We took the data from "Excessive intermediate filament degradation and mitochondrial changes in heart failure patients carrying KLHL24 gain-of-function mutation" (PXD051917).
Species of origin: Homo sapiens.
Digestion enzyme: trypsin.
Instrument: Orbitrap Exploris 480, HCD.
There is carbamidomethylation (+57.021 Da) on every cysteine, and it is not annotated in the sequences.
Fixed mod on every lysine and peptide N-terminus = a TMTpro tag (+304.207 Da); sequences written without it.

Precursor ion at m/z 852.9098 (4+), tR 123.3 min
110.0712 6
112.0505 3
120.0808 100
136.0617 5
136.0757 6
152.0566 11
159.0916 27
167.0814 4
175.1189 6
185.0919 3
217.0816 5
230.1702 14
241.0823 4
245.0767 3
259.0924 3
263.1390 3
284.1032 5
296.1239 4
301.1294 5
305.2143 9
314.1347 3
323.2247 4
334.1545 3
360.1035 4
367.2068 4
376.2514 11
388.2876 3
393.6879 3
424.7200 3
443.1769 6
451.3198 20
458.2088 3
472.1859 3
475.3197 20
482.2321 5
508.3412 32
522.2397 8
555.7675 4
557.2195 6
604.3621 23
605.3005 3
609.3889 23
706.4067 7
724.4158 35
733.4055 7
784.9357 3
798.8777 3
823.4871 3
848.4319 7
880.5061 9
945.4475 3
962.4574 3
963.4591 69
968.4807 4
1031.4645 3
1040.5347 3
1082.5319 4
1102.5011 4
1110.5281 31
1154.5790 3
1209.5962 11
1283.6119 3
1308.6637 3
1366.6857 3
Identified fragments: 120.0808: imm. F, 159.0916: imm. W, 167.0814: int PS-18, 185.0919: int PS, 217.0816: int SE, 241.0823: int EE-18, 245.0767: int ED, 259.0924: int EE, 296.1239: int PSE-18, 301.1294: int WN, 305.2143: cleaved tag, 314.1347: int PSE, 334.1545: int FW, 360.1035: int EDD, 376.2514: b1, 443.1769: int PSEE, 451.3198: y1, 475.3197: b2, 508.3412: y2, 557.2195: int PSEEN, 604.3621: b3, 609.3889: y3, 706.4067: y4-18, 724.4158: y4, 733.4055: b4, 798.8777: y12^2+, 823.4871: y5, 848.4319: b5, 880.5061: y6, 945.4475: b6-18, 963.4591: b6, 1040.5347: y7, 1082.5319: a7, 1110.5281: b7, 1154.5790: y8, 1209.5962: b8, 1283.6119: y9, 1308.6637: b9
Best candidate: AVEEDDFVVGFWNPSEENCGVDTGK (0.99)
Molecular formula: C137[13C]14H224N32[15N]4O51S | Precursor mass error: -0.4 ppm | Cleavages seen: 19 of 24 | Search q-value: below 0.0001 | From protein: Endoribonuclease Dicer (DICER1, Q9UPY3) | Protein positions: 1517-1541 | Species: Homo sapiens | Observed mass: 3407.610 Da | Order not fixed by the main ion series: G10-N13, P14-E16